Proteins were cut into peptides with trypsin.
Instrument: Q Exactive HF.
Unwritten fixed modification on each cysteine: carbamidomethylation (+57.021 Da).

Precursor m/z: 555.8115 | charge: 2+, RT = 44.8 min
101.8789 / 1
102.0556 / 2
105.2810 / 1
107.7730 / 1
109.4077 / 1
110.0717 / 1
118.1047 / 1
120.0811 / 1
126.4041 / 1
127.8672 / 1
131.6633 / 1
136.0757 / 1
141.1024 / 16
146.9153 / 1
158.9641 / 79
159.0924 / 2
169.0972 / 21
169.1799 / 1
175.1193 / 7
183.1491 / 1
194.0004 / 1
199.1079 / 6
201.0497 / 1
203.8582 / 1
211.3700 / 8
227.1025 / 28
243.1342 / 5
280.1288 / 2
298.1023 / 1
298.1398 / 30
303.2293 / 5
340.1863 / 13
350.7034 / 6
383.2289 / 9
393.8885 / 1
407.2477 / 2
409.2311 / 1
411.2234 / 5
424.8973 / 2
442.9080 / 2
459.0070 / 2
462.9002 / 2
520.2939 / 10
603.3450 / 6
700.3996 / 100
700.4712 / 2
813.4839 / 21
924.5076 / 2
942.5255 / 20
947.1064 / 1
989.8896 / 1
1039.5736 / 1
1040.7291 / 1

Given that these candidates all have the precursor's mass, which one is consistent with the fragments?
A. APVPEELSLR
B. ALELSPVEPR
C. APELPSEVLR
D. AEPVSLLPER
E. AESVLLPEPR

C, that is, APELPSEVLR.

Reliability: 99%
Fragment matches:
- 175.12: y1+
- 603.35: y5+
- 700.40: y6+
- 350.70: y6++
- 813.48: y7+
- 407.25: y7++
- 942.53: y8+
- 1039.57: y9+
- 520.29: y9++
- 169.10: b2+
- 298.14: b3+
- 411.22: b4+
- 924.51: y8-H2O+
- 280.13: b3-H2O+
- 141.10: a2+
- 383.23: a4+
- 199.11: internal-PE-CO
- 227.10: internal-PE
- 243.13: internal-EL
- 340.19: internal-PEL
- 102.06: immonium E